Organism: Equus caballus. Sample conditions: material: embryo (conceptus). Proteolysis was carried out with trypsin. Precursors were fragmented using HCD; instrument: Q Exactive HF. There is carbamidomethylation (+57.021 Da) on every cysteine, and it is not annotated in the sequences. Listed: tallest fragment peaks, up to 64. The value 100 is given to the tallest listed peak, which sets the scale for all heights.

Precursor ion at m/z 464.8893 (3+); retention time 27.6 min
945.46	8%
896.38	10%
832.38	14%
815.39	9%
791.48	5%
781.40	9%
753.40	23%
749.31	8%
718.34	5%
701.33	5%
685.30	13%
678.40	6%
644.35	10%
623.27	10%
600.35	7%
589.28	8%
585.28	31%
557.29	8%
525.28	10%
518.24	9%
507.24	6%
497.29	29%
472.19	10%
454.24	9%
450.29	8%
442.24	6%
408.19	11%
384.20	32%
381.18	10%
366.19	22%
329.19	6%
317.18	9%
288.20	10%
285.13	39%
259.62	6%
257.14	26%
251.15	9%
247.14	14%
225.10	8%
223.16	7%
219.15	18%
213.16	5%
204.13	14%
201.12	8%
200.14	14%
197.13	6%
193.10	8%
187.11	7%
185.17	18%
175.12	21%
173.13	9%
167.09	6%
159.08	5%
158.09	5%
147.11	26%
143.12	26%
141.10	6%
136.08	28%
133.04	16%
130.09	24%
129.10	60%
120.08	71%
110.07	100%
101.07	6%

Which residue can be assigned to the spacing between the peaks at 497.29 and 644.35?
With a residue mass of 147.07, phenylalanine (F) matches the gap of 147.06.

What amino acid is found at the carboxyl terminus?
Lysine, written K.

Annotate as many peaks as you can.
110.07 [imm(H)] | 120.08 [imm(F)] | 129.10 [y1-H2O] | 285.13 [b2] | 384.20 [b3] | 497.29 [b4] | 257.14 [a2] | 147.11 [y1] | 130.09 [y1-NH3] | 366.19 [b3-H2O] | 185.17 [internal VI-CO] | 219.15 [internal FV-CO] | 133.04 [imm(C(cam))] | 832.38 [y7-CH4SO] | 247.14 [internal FV] | 685.30 [y6-CH4SO] | 525.28 [y5-CH4SO] | 381.18 [y3] | 644.35 [b5] | 896.38 [y7] | 518.24 [y4] | 454.24 [y4-CH4SO] | 317.18 [y3-CH4SO] | 589.28 [y5] | 749.31 [y6] | 945.46 [y8-CH4SO] | 225.10 [internal HS] | 259.62 [y4++] | 213.16 [internal VI]

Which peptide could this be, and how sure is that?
{"HFVIFCAHSM[Oxidation]K": "99%"}

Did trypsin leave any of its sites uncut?
It has none.

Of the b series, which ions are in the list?
b2, b3, b4 and b5.

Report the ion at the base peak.
The peak at m/z 110.07 is imm(H): the immonium ion of histidine.

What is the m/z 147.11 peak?
Ion y1 is the peak at m/z 147.11: the last residue (K), charge 1+.